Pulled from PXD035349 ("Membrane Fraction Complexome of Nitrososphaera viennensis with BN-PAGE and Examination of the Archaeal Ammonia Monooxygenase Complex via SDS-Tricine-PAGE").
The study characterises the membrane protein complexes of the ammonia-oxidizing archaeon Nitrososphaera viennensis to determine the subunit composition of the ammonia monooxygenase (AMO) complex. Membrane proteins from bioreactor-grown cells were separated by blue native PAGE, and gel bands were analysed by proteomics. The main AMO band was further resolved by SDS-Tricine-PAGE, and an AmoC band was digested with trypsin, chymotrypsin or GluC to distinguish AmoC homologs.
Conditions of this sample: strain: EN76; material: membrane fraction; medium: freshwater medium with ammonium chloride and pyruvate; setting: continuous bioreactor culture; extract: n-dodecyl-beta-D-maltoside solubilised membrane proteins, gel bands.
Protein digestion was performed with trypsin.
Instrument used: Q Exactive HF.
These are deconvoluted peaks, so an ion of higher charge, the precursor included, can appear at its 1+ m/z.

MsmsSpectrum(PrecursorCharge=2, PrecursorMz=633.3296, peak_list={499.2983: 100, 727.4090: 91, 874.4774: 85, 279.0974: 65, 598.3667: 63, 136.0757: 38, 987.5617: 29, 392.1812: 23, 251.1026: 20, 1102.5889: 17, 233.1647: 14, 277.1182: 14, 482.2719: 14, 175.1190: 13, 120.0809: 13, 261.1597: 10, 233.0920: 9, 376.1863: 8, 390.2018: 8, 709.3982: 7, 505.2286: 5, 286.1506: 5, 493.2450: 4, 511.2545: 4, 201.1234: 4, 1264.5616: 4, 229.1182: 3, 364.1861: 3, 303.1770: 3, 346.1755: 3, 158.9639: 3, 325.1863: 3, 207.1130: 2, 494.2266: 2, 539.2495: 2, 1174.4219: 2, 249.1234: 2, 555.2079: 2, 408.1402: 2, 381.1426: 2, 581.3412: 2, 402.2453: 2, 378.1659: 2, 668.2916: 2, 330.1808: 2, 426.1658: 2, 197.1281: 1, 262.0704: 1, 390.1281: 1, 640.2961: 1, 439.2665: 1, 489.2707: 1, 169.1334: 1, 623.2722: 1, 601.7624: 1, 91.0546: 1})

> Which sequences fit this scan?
{"YDLFEVPVQR": "99%"}

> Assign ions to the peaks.
- 499.2983: y4
- 727.4090: y6
- 874.4774: y7
- 279.0974: b2
- 598.3667: y5
- 136.0757: imm(Y)
- 987.5617: y8
- 392.1812: b3
- 251.1026: a2
- 1102.5889: y9
- 233.1647: int. LF-CO
- 277.1182: int. FE
- 482.2719: y4-NH3
- 175.1190: y1
- 120.0809: imm(F)
- 261.1597: int. LF
- 376.1863: int. DLF
- 390.2018: int. LFE
- 709.3982: y6-H2O
- 505.2286: int. DLFE
- 286.1506: y2-NH3
- 511.2545: a4
- 201.1234: int. DL-CO
- 229.1182: int. DL
- 364.1861: a3
- 303.1770: y2
- 325.1863: int. PVQ
- 539.2495: b4
- 249.1234: int. FE-CO
- 581.3412: y5-NH3
- 402.2453: y3
- 668.2916: b5
- 197.1281: int. VP
- 640.2961: a5
- 489.2707: int. LFEV
- 169.1334: int. VP-CO

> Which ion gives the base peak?
The peak at m/z 499.2983 belongs to y4, i.e. the last 4 residues (PVQR), charge 1+.

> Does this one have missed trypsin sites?
Count: 0.